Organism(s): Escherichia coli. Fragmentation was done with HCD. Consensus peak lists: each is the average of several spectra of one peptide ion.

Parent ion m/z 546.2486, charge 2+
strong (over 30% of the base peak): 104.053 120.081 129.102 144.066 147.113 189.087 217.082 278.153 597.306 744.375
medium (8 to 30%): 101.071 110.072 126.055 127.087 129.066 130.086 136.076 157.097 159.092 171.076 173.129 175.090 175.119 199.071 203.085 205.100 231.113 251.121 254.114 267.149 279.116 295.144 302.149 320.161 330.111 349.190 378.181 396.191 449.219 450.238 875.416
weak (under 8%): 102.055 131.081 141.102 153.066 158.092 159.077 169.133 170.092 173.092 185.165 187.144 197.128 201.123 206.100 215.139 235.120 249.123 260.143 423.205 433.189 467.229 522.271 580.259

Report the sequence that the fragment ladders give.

Charge 2+ and m/z 546.2486 put the neutral mass of the precursor at 1090.483 Da.

The y-ion series, read from the C-terminus, with a start of 19.018 (water plus a proton):
y1 147.113: +128.095 = K
y2 278.153: +131.040 = M
y3 349.190: +71.037 = A
y4 450.238: +101.048 = T
y5 597.306: +147.068 = F
y6 744.375: +147.069 = F
y7 875.416: +131.041 = M
Interval from the last y ion to the full peptide (MH+): 216.07 = a gap that may be C + L/I, or D + T, or E + S (this step gives no order)

The steps fix <gap 216.07>MFFTAMK, where a mass stands for residues that they leave open.

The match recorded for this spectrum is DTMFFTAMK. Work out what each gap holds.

The gap of 216.07 is DT, calculated 216.075.
Whole peptide: calculated 1090.483 Da, measured 1090.483.

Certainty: 99%
Annotated peaks: 104.053 [immonium M], 189.087 [a2], 120.081 [immonium F], 744.375 [y6], 217.082 [b2], 147.113 [y1], 129.102 [y1-18], 597.306 [y5], 278.153 [y2], 450.238 [y4], 199.071 [b2-18], 349.190 [y3], 251.121 [internal-MF-28], 130.086 [y1-17], 302.149 [internal-FTA-18], 875.416 [y7], 330.111 [b3-18], 378.181 [internal-FFT-18], 279.116 [internal-MF], 231.113 [internal-FT-18], 267.149 [internal-FF-28], 295.144 [internal-FF], 320.161 [internal-FTA], 175.090 [internal-AM-28], 396.191 [internal-FFT], 203.085 [internal-AM], 173.092 [internal-TA], 467.229 [internal-FFTA], 260.143 [y2-18], 249.123 [internal-FT]